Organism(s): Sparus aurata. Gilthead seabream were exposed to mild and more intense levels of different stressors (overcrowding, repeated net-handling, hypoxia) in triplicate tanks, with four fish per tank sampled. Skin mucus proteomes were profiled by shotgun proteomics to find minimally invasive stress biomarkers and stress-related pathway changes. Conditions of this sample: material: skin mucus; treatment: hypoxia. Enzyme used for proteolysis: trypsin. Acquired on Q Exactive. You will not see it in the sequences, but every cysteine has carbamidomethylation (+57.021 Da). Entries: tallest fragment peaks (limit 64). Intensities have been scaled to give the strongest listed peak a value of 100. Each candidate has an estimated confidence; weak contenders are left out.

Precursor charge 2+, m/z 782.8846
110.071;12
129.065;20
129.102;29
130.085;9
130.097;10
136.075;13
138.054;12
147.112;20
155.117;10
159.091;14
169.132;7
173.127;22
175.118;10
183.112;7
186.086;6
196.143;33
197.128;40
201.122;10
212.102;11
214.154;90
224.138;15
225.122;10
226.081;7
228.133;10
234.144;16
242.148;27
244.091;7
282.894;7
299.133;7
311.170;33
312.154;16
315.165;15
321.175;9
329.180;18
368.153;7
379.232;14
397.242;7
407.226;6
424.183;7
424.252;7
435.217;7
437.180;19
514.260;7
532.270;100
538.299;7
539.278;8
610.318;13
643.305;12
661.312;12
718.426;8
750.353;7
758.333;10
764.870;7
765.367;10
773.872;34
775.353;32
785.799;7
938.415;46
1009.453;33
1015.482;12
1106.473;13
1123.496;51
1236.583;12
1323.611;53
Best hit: QISINAYNEPNSSK
Probability correct: 0.99
Modified residues: none
Chemical formula: C66H105N19O25
Calculated mass: 1563.7529 Da
Mass error: +1.1 ppm
Cleavages seen: 12 of 13
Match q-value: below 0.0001
Source protein: SNF2 related chromatin remodeling ATPase 5 (SMARCA1, A0A671UXN3)
Location: 521-534
Protein's organism: Sparus aurata
Measured neutral mass: 1563.755 Da
Order not shown by the fragments: Q1-I2
Fragment matches:
110.071;12 [?]
129.065;20 [?]
129.102;29 [y1-H2O]
130.085;9 [y1-NH3]
130.097;10 [?]
136.075;13 [imm(Y)]
138.054;12 [?]
147.112;20 [y1]
155.117;10 [?]
159.091;14 [?]
169.132;7 [?]
173.127;22 [internal-IS-CO]
175.118;10 [?]
183.112;7 [internal-IS-H2O]
186.086;6 [internal-NA]
196.143;33 [?]
197.128;40 [?]
201.122;10 [internal-IS]
212.102;11 [internal-PN]
214.154;90 [a2]
224.138;15 [b2-H2O]
225.122;10 [b2-NH3]
226.081;7 [internal-NE-H2O]
228.133;10 [internal-IN]
234.144;16 [y2]
242.148;27 [b2]
244.091;7 [internal-NE]
282.894;7 [?]
299.133;7 [internal-PNS]
311.170;33 [b3-H2O]
312.154;16 [b3-NH3]
315.165;15 [internal-SIN]
321.175;9 [y3]
329.180;18 [b3]
368.153;7 [?]
379.232;14 [?]
397.242;7 [?]
407.226;6 [?]
424.183;7 [?]
424.252;7 [b4-H2O]
435.217;7 [y4]
437.180;19 [?]
514.260;7 [y5-H2O]
532.270;100 [y5]
538.299;7 [b5-H2O]
539.278;8 [b5-NH3]
610.318;13 [b6-NH3]
643.305;12 [y6-H2O]
661.312;12 [y6]
718.426;8 [?]
750.353;7 [?]
758.333;10 [y7-NH3]
764.870;7 [?]
765.367;10 [?]
773.872;34 [precursor-H2O++]
775.353;32 [y7]
785.799;7 [?]
938.415;46 [y8]
1009.453;33 [y9]
1015.482;12 [b9-H2O]
1106.473;13 [y10-NH3]
1123.496;51 [y10]
1236.583;12 [y11]
1323.611;53 [y12]